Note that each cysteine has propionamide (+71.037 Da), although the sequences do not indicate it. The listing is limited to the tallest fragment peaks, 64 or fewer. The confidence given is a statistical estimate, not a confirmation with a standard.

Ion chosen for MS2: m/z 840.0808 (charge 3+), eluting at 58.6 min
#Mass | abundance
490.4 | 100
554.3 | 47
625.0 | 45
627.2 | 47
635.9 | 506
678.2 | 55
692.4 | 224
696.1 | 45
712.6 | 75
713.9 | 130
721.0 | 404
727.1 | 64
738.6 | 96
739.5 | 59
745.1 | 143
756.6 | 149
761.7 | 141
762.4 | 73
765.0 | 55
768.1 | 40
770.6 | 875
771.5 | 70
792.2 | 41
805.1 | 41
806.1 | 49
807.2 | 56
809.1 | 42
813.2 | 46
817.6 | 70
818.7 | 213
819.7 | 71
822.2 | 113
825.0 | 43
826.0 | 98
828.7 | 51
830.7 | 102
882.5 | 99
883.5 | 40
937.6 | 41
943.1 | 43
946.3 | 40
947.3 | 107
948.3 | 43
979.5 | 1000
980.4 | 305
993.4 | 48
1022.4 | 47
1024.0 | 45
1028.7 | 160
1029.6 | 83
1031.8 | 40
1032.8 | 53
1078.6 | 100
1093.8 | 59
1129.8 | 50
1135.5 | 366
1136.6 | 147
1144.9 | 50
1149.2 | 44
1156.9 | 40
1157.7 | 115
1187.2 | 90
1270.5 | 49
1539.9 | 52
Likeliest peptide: M[+15.9949]HPEQQIINYIGVPSVDEYAAK, 0.90
Mods: oxidation on M1
Theoretical neutral mass: 2517.2210 Da
Precursor mass error: -0.2 ppm
Share of listed intensity explained: 61%
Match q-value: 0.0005
Order taken from the database: M1-I8, S15-K22
Interpreted peaks:
882.5	y8
979.5	y9
490.4	y9²⁺
1078.6	y10
1135.5	y11
625.0	y12²⁺
993.4	b8
554.3	b9²⁺
1270.5	b10
635.9	b10²⁺
692.4	b11²⁺
721.0	b12²⁺
1539.9	b13
770.6	b13²⁺
818.7	b14²⁺
761.7	b13-H2O²⁺
883.5	y8+i
980.4	y9+i
1136.6	y11+i

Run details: The sample: run type: fraction series; organism: Methanosaeta and Candidatus Velamenicoccus archaeovorus (enrichment culture); material: cells; medium: methanogenic medium with limonene as carbon source; fraction: gel slice 10. Enzyme: trypsin. Spectra were recorded on LTQ Orbitrap Velos using CID fragmentation. Low-resolution MS/MS; allow 0.5 m/z on fragment masses.